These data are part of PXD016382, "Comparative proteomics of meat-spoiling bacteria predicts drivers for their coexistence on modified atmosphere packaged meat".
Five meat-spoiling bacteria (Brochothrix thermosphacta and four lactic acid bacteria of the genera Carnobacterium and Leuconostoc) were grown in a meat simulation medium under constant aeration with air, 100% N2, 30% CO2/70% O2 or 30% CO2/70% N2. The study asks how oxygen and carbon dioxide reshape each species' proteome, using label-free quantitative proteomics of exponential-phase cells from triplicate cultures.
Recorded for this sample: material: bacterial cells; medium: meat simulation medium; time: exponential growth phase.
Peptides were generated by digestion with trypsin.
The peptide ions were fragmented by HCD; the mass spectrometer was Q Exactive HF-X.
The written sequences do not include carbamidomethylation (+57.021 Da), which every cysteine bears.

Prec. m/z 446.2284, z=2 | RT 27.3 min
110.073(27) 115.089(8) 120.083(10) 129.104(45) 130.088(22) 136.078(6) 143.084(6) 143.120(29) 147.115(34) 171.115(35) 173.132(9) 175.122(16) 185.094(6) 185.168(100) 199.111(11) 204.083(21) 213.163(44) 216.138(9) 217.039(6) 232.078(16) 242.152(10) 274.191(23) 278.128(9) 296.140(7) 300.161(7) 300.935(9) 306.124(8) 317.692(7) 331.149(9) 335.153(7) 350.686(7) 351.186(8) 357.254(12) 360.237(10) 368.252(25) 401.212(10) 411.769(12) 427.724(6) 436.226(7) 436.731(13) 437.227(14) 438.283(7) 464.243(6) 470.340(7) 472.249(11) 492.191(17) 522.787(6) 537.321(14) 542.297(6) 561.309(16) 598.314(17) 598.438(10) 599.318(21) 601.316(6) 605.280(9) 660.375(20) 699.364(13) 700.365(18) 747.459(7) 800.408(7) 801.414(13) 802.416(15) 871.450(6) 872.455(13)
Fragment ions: y(2)+ = 274.191; a(2)+ = 204.083; y(6)+ = 660.375; b(2)+ = 232.078; y(5)+ = 561.309; y(1)+ = 175.122; p-H2O++ = 437.227; b(3)+ = 331.149
Candidates, best first:
#1 CAVATDVR | high, 90%
Modified residues: only the fixed ones
Precursor mass error: +16.0 ppm
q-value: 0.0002
Source protein: GNAT family N-acetyltransferase (BTBSAS_10190, A0A1D2K000)
Residues: 91-98
Taxon: Brochothrix thermosphacta